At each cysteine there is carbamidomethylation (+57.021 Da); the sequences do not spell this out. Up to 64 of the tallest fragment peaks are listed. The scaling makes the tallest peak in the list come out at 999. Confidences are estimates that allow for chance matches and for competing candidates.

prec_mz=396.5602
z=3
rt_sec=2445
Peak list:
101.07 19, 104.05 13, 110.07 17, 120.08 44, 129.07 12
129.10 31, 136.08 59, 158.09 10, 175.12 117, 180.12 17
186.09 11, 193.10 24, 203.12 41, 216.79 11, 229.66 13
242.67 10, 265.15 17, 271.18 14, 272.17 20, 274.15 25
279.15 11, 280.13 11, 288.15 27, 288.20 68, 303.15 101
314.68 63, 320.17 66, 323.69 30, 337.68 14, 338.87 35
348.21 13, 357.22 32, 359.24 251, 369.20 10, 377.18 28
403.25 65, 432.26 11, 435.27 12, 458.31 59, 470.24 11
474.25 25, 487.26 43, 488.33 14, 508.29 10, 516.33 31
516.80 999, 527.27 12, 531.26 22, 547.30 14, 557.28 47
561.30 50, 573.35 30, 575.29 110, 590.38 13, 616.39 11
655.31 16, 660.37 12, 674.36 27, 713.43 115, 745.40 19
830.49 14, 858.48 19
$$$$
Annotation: {"101.07": "imm(Q)", "120.08": "b2-NH3++", "158.09": "y1-NH3+", "175.12": "y1+", "272.17": "y2+", "403.25": "b3+", "470.24": "y4-NH3+", "487.26": "y4+", "488.33": "a4+", "516.33": "b4+", "573.35": "b5+", "655.31": "y6-NH3+"}
Top candidate: RVFLGQQSPR [probable, 90%]
Modified residues: none
Error: +1.4 ppm
Intensity explained: 14%
Backbone bonds with an ion: 6 of 9
Protein: Mitotic interactor and substrate of PLK1 (Misp, Q9D279)
Species: Mus musculus

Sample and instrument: Derived from Mus musculus. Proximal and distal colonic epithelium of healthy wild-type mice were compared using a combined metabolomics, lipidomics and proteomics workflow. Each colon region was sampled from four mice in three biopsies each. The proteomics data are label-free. The digest was prepared with trypsin. Instrument: Q Exactive HF-X, HCD.